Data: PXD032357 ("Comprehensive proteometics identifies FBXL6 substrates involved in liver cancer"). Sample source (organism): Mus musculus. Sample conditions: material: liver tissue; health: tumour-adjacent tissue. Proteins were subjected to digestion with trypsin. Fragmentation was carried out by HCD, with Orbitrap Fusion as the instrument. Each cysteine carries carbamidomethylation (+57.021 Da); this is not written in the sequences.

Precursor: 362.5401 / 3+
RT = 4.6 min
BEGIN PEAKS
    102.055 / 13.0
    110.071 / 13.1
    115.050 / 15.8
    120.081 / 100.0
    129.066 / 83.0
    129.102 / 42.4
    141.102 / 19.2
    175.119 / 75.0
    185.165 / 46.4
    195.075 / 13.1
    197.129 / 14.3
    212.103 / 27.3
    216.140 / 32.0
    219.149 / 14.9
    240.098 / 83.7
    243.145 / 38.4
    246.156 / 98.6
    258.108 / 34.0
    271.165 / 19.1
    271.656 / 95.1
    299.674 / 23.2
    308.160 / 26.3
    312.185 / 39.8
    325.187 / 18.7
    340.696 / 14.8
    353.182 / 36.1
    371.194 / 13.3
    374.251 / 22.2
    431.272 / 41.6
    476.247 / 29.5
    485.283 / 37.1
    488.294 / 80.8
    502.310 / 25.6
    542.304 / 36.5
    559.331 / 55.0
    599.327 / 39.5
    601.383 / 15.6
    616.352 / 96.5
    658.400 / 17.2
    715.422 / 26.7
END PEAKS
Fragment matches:
mz,ion
246.156,y2
616.352,y4
240.098,b2-H2O
488.294,y3
175.119,y1
599.327,y4-NH3
353.182,b3-H2O
258.108,b2
715.422,y5
371.194,b3
102.055,a1
Best hit: EQLVQK[+114.0429]AR (confidence 99%)
PTMs: a diglycine remnant of ubiquitin on K6 | Molecular formula: C45H80N16O15 | Precursor mass error: -0.4 ppm | Intensity explained: 38% | Organism: Mus musculus